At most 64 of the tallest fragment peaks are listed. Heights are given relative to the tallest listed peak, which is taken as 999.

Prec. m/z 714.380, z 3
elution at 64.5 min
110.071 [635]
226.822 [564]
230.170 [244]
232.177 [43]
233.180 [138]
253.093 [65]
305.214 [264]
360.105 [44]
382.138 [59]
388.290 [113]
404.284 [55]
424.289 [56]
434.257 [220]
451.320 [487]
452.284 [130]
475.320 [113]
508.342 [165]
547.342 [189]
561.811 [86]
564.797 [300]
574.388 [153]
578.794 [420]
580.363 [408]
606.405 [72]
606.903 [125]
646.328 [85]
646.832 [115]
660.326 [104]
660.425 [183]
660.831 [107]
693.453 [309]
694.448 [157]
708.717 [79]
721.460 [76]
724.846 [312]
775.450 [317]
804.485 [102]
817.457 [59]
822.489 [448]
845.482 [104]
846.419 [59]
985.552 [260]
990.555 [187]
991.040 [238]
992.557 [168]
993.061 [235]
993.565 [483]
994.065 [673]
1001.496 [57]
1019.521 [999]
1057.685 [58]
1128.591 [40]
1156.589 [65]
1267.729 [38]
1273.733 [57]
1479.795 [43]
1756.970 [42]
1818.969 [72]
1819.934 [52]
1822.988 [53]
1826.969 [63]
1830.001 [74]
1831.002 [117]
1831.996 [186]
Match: [TMTpro]-EILDEDHYELEK[TMTpro] - 99%
Mods: a TMTpro tag on the N-terminus and a TMTpro tag on K12
Elemental formula: C83[13C]14H151N17[15N]4O32
Theoretical neutral mass: 2140.1185 Da
Protein: Lon protease 2 (lon2, Q6MGP8)
Residues: 323-334
Measured neutral mass: 2140.118 Da
Labelled peaks: [(451.320, "y1 +K[TMTpro]"), (580.363, "y2 +E"), (693.453, "y3 +L"), (822.489, "y4 +E"), (985.552, "y5 +Y"), (561.811, "y6²⁺ +H"), (434.257, "b1 +[TMTpro]-E"), (547.342, "b2 +I"), (660.425, "b3 +L"), (775.450, "b4 +D"), (1019.521, "b6 +ED"), (1156.589, "b7 +H"), (578.794, "b7²⁺"), (660.326, "b8²⁺ +Y"), (724.846, "b9²⁺ +E"), (804.485, "y4-H2O"), (1128.591, "a7"), (253.093, "int(DH)"), (360.105, "int(DED)"), (382.138, "int(EDH)"), (110.071, "imm. H"), (305.214, "intact tag"), (660.831, "b8²⁺ 13C")]

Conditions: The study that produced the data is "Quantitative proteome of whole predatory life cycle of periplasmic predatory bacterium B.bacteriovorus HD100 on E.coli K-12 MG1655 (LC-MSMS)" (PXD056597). Species sampled: Bdellovibrio bacteriovorus HD100. Sample details: strain: HD100 and K-12 MG1655; material: cell pellet; genotype: wild type; medium: Ca/HEPES buffer. The peptides come from proteins digested with trypsin. The measurements were made on Orbitrap Fusion Lumos.